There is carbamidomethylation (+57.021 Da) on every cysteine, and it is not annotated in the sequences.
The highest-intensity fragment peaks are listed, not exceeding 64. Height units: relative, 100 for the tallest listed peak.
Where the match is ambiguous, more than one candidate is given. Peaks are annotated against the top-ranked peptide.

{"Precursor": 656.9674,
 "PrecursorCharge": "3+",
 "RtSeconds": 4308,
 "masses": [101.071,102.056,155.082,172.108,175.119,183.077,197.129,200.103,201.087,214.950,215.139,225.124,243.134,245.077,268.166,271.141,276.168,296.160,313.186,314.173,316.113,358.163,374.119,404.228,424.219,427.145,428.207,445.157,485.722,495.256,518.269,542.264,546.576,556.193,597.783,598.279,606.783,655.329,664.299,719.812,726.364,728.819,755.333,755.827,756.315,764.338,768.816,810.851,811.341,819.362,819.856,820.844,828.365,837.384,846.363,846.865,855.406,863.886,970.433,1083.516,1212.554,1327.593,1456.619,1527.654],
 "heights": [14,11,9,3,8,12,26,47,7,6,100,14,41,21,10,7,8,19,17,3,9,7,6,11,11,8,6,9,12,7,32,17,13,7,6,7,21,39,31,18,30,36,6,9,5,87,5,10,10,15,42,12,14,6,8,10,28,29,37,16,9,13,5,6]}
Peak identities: Q immonium (101.07) | a1 (102.06) | internal AQ-CO (172.11) | y1 (175.12) | internal AE-H2O (183.08) | internal AQ (200.10) | internal AE (201.09) | a2 (215.14) | b2-H2O (225.12) | b2 (243.13) | internal ED (245.08) | internal AQA (271.14) | y2 (276.17) | b3-H2O (296.16) | internal LAQ (313.19) | b3 (314.17) | internal AED (316.11) | internal DEL (358.16) | internal EDE (374.12) | y3 (404.23) | b4-H2O (424.22) | y7^2 (428.21) | internal AEDE (445.16) | y8^2 (485.72) | b5-H2O (495.26) | y4 (518.27) | y9^2 (542.26) | y10-H2O^2 (597.78) | y10-H2O^2+i (598.28) | y10^2 (606.78) | y5 (655.33) | y11^2 (664.30) | y12-H2O^2 (719.81) | y6 (726.36) | y12^2 (728.82) | y13-H2O^2 (755.33) | y13-NH3^2 (755.83) | y13^2 (764.34) | y14-H2O^2 (819.36) | y14-NH3^2 (819.86) | y14^2 (828.37) | y7 (855.41) | y15^2 (863.89) | y8 (970.43) | y9 (1083.52) | y10 (1212.55) | y11 (1327.59) | y12 (1456.62) | y13 (1527.65)
Candidates:
* ELAQAEDELDEAHNQTR | firm
Modifications: none | Formula: C79H125N25O34 | Theoretical neutral mass: 1967.8821 Da | Precursor mass error: -0.9 ppm | Explained intensity: 87% | Cleavages seen: 15 of 16 | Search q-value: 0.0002 | Source protein: Coiled-coil domain-containing protein 102A (CCDC102A, A0A1D5P017) | Precursor neutral mass: 1967.880 Da | Residues the ladder does not order: E1-L2

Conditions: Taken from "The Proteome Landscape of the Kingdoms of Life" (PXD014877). Experimental condition: organism: Gallus gallus; fraction: high-pH fraction 7. Proteolysis: trypsin. The measurements used Q Exactive as the mass spectrometer and HCD for fragmentation.